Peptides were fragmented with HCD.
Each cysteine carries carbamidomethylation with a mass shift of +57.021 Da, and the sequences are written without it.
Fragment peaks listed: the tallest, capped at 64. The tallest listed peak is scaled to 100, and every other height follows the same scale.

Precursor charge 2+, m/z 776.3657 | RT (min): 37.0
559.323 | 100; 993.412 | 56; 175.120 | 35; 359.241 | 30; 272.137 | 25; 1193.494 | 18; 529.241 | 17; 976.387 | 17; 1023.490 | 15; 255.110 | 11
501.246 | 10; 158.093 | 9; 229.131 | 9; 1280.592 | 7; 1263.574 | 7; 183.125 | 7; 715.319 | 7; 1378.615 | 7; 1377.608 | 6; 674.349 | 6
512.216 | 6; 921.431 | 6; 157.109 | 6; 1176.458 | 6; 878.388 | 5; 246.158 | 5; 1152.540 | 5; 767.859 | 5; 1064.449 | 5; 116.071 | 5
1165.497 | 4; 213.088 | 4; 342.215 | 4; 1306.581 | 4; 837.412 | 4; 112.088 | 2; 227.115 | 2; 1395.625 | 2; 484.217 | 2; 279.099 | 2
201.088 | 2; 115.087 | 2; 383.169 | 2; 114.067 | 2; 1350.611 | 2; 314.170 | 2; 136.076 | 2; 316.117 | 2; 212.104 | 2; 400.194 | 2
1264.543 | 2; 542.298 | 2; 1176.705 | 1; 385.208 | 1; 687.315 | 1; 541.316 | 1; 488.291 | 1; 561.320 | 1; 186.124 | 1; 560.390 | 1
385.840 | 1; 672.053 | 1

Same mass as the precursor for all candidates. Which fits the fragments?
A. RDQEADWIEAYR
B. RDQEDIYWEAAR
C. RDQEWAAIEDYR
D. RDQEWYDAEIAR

D, sequence RDQEWYDAEIAR. Tally of matched b and y ions: 10 for A, 11 for B, 11 for C and 21 for D.

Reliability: very high
Explained peaks: 175.120 (y1) | 246.158 (y2) | 359.241 (y3) | 488.291 (y4) | 559.323 (y5) | 674.349 (y6) | 837.412 (y7) | 1023.490 (y8) | 1152.540 (y9) | 1280.592 (y10) | 1395.625 (y11) | 272.137 (b2) | 400.194 (b3) | 529.241 (b4) | 715.319 (b5) | 878.388 (b6) | 993.412 (b7) | 1064.449 (b8) | 1193.494 (b9) | 1306.581 (b10) | 1377.608 (b11) | 157.109 (y1-H2O) | 158.093 (y1-NH3) | 229.131 (y2-NH3) | 342.215 (y3-NH3) | 541.316 (y5-H2O) | 542.298 (y5-NH3) | 1263.574 (y10-NH3) | 1378.615 (y11-NH3) | 255.110 (b2-NH3) | 383.169 (b3-NH3) | 512.216 (b4-NH3) | 976.387 (b7-NH3) | 1176.458 (b9-NH3) | 501.246 (a4) | 1165.497 (a9) | 767.859 (prec-NH3^2) | 201.088 (int(AE)) | 279.099 (int(YD)) | 314.170 (int(AEI)) | 316.117 (int(DAE)) | 385.208 (int(AEIA)) | 112.088 (Imm-R-NH3) | 136.076 (Imm-Y)